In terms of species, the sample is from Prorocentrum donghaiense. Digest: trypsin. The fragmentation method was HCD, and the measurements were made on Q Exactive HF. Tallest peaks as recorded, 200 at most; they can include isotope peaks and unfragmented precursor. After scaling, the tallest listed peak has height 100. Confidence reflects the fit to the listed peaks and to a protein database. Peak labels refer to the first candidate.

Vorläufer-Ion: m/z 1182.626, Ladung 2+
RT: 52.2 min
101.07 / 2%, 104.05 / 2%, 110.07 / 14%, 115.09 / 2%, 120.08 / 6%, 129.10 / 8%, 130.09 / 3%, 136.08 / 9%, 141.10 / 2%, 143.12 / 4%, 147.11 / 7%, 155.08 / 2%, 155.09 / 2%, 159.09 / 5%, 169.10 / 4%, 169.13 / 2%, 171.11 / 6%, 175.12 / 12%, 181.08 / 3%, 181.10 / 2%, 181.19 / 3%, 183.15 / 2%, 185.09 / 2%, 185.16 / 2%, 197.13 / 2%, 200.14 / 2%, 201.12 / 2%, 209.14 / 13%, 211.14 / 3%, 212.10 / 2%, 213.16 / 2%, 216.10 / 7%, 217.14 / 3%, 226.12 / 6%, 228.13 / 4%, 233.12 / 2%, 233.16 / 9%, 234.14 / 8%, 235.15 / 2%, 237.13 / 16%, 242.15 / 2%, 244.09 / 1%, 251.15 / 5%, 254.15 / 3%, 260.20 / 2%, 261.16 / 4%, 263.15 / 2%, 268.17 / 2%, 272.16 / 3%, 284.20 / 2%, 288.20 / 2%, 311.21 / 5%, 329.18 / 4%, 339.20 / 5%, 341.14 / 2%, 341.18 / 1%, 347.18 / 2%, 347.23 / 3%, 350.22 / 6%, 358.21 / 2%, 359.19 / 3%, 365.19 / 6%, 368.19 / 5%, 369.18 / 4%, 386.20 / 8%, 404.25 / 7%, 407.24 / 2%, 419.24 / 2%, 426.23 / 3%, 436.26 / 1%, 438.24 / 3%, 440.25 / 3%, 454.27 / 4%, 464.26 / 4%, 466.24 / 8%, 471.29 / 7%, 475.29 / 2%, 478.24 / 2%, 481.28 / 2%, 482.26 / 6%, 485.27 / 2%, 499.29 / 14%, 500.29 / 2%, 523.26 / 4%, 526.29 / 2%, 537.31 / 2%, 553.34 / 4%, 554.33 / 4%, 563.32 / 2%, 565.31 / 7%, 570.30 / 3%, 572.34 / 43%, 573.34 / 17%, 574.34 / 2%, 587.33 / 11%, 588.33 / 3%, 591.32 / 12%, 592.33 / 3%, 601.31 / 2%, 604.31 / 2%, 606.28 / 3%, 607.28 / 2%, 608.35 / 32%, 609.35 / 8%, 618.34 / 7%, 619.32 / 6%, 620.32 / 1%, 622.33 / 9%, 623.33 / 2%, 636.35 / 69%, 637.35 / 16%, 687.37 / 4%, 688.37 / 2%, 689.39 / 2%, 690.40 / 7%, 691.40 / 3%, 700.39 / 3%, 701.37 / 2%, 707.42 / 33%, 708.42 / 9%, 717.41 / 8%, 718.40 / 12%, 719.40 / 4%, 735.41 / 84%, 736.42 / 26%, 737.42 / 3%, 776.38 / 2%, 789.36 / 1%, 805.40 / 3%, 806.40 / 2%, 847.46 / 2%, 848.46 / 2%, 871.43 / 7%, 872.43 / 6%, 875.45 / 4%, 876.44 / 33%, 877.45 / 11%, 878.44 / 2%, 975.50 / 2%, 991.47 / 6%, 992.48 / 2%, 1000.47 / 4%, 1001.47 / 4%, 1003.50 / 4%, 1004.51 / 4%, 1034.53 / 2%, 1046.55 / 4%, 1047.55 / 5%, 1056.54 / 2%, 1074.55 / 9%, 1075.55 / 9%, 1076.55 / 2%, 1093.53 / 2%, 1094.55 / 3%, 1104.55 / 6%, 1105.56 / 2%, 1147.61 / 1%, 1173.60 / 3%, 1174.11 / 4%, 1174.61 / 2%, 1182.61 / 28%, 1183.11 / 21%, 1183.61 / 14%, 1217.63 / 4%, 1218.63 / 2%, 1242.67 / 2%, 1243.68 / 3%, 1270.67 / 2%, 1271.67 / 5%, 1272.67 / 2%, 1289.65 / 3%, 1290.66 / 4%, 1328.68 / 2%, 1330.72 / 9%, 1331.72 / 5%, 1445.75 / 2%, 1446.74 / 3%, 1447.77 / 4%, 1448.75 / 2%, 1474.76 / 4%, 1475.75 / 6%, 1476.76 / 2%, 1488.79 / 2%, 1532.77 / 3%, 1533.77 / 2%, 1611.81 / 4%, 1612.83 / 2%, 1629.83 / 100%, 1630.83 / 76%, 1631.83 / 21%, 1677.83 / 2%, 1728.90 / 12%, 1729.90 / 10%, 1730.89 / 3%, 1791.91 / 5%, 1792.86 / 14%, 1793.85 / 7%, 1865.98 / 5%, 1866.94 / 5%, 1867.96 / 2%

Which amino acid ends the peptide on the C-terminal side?
The residue is arginine (R).

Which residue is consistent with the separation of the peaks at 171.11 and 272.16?
A residue mass of 101.05, that of threonine (T), matches the observed gap of 101.05.

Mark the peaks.
1629.83 is y15, 735.41 is b7, 1630.83 is y15 iso1, 636.35 is b6, 707.42 is a7, 876.44 is y8, 608.35 is a6, 1182.61 is precursor²⁺, 736.42 is b7 iso1, 1631.83 is y15 iso2, 1183.11 is precursor²⁺ iso1, 637.35 is b6 iso1, 237.13 is HV internal, 110.07 is imm H, 499.29 is b5, 1183.61 is precursor²⁺ iso2, 209.14 is HV-CO internal, 175.12 is y1, 1728.90 is y16, 587.33 is y5, 877.45 is y8 iso1, 1729.90 is y16 iso1, 708.42 is a7 iso1, 1330.72 is y12, 622.33 is b12-NH3²⁺, 717.41 is b7-H2O, 386.20 is b4, 609.35 is a6 iso1, 466.24 is TNLH internal, 565.31 is b11-H2O²⁺, 618.34 is b6-H2O, 471.29 is a5, 216.10 is TN internal, 619.32 is b6-NH3, 171.11 is b2, 991.47 is y9, 482.26 is b5-NH3, 1104.55 is y10, 350.22 is LHV internal, 251.15 is LH internal, 1331.72 is y12 iso1, 368.19 is b4-H2O, 228.13 is NL internal, 1217.63 is y11, 143.12 is a2, 169.10 is PA internal, 329.18 is ITN internal, 464.26 is NLHV internal, 369.18 is b4-NH3, 1611.81 is y15-H2O, 254.15 is b3-H2O, 570.30 is y5-NH3, 1730.89 is y16 iso2, 588.33 is y5 iso1, 1243.68 is b12-H2O iso1, 805.40 is y7, 272.16 is b3, 1532.77 is y14, 737.42 is b7 iso2, 169.13 is VP-CO internal, 1612.83 is y15-H2O iso1, 992.48 is y9 iso1, 197.13 is VP internal, 500.29 is b5 iso1, 1242.67 is b12-H2O, 141.10 is PA-CO internal, 806.40 is y7 iso1, 481.28 is b5-H2O, 1218.63 is y11 iso1, 1034.53 is b10, 200.14 is NL-CO internal, 1105.56 is y10 iso1, 1533.77 is y14 iso1, 288.20 is y2, 185.09 is PS internal, 419.24 is y3, 1445.75 is y13, 358.21 is a4, 104.05 is imm M, 1147.61 is b11, 620.32 is b6-NH3 iso1

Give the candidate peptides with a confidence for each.
GITNLHVPSDIIIDASMPAMIR
Confidence in the match: almost certain, 99%

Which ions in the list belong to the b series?
b2, b3, b4, b5, b6, b7, b10 and b11.